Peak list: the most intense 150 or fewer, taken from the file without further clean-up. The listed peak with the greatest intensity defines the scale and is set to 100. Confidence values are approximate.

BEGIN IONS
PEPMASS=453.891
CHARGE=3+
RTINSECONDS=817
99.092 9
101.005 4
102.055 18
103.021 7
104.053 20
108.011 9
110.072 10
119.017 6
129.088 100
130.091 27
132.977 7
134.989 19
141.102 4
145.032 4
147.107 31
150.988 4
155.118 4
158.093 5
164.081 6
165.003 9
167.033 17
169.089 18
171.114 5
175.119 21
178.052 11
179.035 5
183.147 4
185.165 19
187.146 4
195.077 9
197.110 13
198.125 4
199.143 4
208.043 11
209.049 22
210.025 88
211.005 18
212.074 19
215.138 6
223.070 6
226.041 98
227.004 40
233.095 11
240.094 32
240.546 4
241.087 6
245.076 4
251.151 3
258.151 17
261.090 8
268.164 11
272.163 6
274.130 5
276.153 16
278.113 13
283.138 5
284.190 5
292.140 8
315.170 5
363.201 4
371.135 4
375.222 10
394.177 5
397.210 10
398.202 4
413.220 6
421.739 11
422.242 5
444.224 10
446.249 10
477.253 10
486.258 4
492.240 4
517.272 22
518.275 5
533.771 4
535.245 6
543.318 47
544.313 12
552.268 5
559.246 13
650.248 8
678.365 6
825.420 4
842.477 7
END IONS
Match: EQMEGNKPAVEK
Estimated probability: 90%
Calculated mass: 1358.6500 Da; Share of listed intensity explained: 17%; Cleavages seen: 5 of 11; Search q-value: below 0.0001; Protein: Methionine--tRNA ligase (metG, P67580); Location: 531-542
What each peak is:
102.055 → a1
104.053 → immonium M
240.094 → b2-H2O
272.163 → y5²⁺
276.153 → y2
371.135 → b3-H2O
375.222 → y3
413.220 → y8-NH3²⁺
421.739 → y8²⁺
422.242 → y8²⁺ 13C
477.253 → y9-H2O²⁺
486.258 → y9²⁺
543.318 → y5
842.477 → y8

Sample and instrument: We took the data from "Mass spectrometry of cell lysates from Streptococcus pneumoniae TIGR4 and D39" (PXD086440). The study covers Streptococcus pneumoniae TIGR4 and Streptococcus pneumoniae D39. Sample details: strain: TIGR4; genotype: wild type; material: cell lysate; extract: size-exclusion fractions 4-5, >10 kDa, SDS-PAGE band. Protein digestion was performed with trypsin. The spectra were recorded on Q Exactive HF.